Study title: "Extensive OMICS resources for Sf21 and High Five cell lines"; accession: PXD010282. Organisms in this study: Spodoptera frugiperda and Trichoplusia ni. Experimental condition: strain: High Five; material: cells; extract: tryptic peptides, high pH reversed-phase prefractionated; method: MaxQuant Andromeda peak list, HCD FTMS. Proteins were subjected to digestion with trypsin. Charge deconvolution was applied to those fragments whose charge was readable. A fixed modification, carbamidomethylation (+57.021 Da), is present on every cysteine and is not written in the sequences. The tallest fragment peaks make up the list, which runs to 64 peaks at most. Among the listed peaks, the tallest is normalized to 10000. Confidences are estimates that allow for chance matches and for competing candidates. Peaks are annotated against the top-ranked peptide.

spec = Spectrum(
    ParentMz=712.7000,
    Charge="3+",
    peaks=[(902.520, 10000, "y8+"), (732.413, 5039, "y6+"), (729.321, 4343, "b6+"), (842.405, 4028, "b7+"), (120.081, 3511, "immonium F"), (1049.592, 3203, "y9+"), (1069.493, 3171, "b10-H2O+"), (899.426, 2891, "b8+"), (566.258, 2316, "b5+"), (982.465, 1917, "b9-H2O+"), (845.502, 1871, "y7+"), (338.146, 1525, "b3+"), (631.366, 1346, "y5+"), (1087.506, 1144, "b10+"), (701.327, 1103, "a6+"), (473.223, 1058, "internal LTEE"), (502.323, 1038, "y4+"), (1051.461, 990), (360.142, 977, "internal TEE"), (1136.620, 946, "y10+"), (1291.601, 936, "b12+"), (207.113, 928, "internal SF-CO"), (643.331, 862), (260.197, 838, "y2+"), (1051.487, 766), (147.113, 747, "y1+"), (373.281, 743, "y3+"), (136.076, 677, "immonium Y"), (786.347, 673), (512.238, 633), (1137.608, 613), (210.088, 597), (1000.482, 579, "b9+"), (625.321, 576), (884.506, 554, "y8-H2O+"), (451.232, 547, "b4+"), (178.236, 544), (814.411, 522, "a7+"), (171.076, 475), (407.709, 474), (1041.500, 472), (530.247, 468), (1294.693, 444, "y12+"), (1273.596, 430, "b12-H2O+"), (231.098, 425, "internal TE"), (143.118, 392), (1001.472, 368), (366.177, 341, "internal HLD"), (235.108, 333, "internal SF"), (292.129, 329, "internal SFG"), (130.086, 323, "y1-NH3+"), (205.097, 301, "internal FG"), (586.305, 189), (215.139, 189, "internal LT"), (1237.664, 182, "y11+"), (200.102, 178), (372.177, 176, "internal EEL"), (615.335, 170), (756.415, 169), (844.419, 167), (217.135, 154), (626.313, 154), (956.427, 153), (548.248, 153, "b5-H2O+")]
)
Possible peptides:
- AEHLDYLGTSFGLTEELLK (0.99)
Formula: C97H150N22O32
Precursor mass error: -0.2 ppm
Bond coverage: 16 of 18
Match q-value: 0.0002
Stretches of unproven order: A1-H3